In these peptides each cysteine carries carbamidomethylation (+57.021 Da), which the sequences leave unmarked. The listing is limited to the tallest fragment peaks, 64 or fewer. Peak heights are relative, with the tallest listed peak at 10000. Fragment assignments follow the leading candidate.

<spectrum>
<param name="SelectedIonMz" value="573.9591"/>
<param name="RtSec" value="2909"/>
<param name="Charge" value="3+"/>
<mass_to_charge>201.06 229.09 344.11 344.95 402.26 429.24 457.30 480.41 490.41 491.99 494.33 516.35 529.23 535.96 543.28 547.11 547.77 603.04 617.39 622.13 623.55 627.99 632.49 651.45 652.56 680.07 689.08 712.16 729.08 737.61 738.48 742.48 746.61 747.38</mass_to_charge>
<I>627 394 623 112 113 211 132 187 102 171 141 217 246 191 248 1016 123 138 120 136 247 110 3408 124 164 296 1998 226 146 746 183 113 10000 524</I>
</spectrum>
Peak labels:
y5-H2O	543.28
y6	689.08
y7	746.61
Putative peptide: KEEM[Oxidation]KALQGQSGELR [80%]

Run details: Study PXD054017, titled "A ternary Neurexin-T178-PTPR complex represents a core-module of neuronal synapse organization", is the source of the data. The study covers Mus musculus and Rattus norvegicus. Experimental condition: material: brain membrane fraction; treatment: affinity purification with anti-NRX1A; method: Orbitrap Elite, CID top10. Peptides were produced with trypsin as the protease. Precursors were fragmented using CID. The fragment scans are low resolution (about ±0.5 m/z).